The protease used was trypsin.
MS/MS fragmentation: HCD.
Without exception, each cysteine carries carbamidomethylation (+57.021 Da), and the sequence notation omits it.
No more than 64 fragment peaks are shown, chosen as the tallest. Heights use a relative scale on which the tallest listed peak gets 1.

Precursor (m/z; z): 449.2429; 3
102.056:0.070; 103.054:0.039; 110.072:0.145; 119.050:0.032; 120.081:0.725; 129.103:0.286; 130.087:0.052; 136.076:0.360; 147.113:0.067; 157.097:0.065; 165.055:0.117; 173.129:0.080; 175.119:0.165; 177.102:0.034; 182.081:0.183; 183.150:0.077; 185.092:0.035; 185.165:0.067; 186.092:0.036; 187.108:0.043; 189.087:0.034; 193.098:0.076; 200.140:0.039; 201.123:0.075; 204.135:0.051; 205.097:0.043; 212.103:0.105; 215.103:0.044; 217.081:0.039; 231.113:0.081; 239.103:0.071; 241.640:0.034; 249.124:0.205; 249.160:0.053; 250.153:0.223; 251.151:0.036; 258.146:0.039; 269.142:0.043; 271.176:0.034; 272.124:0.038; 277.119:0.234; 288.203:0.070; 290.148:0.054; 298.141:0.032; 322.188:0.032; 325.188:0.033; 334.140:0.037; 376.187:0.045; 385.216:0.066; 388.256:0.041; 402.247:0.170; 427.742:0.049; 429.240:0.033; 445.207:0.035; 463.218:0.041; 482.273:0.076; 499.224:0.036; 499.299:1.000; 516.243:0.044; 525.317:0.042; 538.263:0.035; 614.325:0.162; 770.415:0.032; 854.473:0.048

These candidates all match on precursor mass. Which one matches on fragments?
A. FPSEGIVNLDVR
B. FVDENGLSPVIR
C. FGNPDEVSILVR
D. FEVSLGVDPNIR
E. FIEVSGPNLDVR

Option D, FEVSLGVDPNIR.

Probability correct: 0.99
Peak labels:
ion	m/z
y4	499.299
immonium F	120.081
GV-28 internal	129.103
b2	277.119
y4^2	250.153
a2	249.124
y3	402.247
y1	175.119
y5	614.325
PN internal	212.103
SL-28 internal	173.129
y4-17	482.273
SL internal	201.123
immonium E	102.056
y2	288.203
y3-17	385.216
GV internal	157.097
b3	376.187
VD internal	215.103
VS internal	187.108
b4	463.218
SLG internal	258.146
GVD internal	272.124
b4-18	445.207
y4-17^2	241.640
y2-17	271.176
PNI internal	325.188
y7	770.415